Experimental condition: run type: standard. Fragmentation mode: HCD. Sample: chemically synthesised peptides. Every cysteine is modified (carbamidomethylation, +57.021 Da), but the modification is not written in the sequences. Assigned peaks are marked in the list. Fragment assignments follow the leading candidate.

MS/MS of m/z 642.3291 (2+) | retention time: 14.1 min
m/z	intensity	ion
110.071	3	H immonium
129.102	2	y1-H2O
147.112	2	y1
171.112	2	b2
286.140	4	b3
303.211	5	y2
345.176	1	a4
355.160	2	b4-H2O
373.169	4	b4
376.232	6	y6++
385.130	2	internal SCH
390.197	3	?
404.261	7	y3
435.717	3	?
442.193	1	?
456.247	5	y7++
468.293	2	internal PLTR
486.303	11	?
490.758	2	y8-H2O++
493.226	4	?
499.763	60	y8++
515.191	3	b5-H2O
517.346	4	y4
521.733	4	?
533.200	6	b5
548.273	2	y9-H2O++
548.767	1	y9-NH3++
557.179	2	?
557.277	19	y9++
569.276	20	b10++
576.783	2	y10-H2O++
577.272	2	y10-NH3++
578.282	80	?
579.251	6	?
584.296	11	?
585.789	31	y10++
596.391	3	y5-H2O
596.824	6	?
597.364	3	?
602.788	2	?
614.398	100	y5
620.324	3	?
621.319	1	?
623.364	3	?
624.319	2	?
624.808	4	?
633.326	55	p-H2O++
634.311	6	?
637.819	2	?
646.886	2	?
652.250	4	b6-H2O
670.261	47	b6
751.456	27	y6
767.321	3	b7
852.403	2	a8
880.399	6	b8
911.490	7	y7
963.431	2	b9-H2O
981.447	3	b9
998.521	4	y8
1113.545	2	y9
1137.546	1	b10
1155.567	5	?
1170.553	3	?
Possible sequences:
  LGDSCHPLTRK (confidence 0.99)
Theoretical neutral mass: 1282.6452 Da
Explained intensity: 74%
Cleavages seen: 10 of 10
Neutral mass: 1282.644 Da
Order not fixed by the main ion series: none